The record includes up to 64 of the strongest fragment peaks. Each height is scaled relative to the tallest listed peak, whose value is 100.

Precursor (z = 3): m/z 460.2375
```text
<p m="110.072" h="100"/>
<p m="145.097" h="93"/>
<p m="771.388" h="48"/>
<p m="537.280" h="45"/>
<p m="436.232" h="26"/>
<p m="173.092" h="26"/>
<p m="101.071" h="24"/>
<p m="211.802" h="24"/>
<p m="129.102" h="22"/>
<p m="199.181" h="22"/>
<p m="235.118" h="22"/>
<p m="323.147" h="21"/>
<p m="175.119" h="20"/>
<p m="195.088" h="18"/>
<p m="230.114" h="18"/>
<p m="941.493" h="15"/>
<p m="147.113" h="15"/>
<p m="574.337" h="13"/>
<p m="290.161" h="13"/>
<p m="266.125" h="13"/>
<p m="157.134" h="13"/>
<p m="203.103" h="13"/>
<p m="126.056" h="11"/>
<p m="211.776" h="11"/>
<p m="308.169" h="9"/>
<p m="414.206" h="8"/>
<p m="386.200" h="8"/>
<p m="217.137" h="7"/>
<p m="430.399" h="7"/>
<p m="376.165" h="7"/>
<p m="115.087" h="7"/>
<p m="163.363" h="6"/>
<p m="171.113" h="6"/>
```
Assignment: TAGAHGIPHTFNR (prob. 0.99)
Modified residues: none
Chemical formula: C60H91N21O17
Matched intensity: 69%
Cleavages seen: 7 of 12
Taxon: Bacillus subtilis
Observed mass: 1377.691 Da
Residues whose order the peaks leave open: T1-A2, A4-H5, G6-I7, P8-H9, F11-N12
Assigned peaks:
175.119: y1 +R
436.232: y3 +FN
537.280: y4 +T
771.388: y6 +PH
386.200: y6^2+
941.493: y8 +GI
173.092: b2 +TA
230.114: b3 +G
145.097: a2
171.113: int. GI
195.088: int. HG
235.118: int. PH
266.125: int. GAH
308.169: int. HGI
323.147: int. GAHG
110.072: H immonium

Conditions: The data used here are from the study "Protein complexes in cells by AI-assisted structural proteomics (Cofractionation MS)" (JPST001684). The sample was taken from Bacillus subtilis subsp. subtilis str. 168. Experimental condition: strain: 168. Protease used: trypsin. The instrument used was Q Exactive.